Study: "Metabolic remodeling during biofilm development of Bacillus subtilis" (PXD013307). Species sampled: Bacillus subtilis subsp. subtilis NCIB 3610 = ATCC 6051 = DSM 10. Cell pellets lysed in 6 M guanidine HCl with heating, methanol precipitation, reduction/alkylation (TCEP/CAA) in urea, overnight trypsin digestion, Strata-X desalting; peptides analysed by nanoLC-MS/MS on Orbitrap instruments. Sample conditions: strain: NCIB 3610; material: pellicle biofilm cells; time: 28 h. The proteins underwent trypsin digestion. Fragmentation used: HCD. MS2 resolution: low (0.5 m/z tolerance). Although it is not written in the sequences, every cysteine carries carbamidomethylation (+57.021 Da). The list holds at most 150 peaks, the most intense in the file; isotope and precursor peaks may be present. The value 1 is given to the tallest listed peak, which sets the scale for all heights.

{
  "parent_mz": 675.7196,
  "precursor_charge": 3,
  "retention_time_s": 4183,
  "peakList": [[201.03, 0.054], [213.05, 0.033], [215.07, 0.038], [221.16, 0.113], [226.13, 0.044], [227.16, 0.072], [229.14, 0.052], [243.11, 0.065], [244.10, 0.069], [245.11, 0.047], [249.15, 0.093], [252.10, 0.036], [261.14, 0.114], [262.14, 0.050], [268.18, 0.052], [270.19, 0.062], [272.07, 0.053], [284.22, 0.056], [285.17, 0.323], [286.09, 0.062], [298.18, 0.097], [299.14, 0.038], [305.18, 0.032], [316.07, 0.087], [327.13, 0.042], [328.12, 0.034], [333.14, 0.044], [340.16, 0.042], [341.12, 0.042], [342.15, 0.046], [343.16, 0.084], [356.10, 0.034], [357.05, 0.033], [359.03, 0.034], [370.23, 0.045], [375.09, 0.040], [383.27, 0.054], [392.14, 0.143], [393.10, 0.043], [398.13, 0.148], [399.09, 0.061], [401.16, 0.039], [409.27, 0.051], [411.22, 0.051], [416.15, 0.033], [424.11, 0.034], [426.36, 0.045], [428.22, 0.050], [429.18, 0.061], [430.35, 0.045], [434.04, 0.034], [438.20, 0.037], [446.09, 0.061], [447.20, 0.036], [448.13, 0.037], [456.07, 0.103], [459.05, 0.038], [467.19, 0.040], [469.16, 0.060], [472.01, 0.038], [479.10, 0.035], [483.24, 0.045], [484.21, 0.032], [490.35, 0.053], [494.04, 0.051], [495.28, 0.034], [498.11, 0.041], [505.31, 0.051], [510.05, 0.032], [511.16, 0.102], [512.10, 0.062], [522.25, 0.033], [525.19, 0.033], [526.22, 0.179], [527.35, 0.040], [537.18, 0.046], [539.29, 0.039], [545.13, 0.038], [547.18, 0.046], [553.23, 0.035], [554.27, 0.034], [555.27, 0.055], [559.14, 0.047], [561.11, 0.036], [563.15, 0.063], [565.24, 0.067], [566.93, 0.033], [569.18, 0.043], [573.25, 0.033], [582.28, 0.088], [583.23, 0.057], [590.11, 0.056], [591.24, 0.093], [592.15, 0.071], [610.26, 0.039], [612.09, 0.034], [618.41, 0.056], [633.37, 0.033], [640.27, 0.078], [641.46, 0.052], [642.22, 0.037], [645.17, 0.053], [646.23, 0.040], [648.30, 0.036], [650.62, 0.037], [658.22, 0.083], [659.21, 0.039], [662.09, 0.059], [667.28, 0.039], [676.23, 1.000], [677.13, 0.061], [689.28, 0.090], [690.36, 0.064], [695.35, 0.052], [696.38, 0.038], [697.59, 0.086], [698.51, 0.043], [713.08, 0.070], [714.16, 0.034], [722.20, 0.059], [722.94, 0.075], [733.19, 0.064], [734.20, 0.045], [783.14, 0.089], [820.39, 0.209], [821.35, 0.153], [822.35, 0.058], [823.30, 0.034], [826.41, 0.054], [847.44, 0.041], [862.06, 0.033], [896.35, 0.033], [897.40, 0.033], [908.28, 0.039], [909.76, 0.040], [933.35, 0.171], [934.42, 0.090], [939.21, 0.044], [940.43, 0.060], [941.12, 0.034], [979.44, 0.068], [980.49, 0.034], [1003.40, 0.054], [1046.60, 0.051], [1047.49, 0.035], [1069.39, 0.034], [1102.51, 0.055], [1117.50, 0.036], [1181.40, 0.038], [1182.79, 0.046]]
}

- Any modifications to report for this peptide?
  No reportable modification.

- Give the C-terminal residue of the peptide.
  That is lysine (K).

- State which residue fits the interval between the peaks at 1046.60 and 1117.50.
  The gap is 70.90, which matches alanine (A), residue mass 71.04.

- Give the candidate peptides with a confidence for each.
  1. NGILLAPATGALISDLIMNK (confidence 99%)

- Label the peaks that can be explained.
  261.14 (y2+ +NK); 392.14 (y3+ +M); 505.31 (y4+ +I); 820.39 (y7+ +SDL); 933.35 (y8+ +I); 1046.60 (y9+ +L); 1117.50 (y10+ +A); 285.17 (b3+ +NGI); 398.13 (b4+ +L); 511.16 (b5+ +L); 582.28 (b6+ +A); 979.44 (b11+); 490.35 (b11++); 243.11 (y2-H2O+); 565.24 (b6-NH3+); 393.10 (y3+ isotope); 934.42 (y8+ isotope); 980.49 (b11+ isotope); 1047.49 (y9+ isotope)

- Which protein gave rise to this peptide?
  Glycine oxidase (thiO, O31616), residues 330 to 349.

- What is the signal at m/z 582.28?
  m/z: 582.28 | Ion: b6+ | Description: the first 6 residues (NGILLA), charge 1+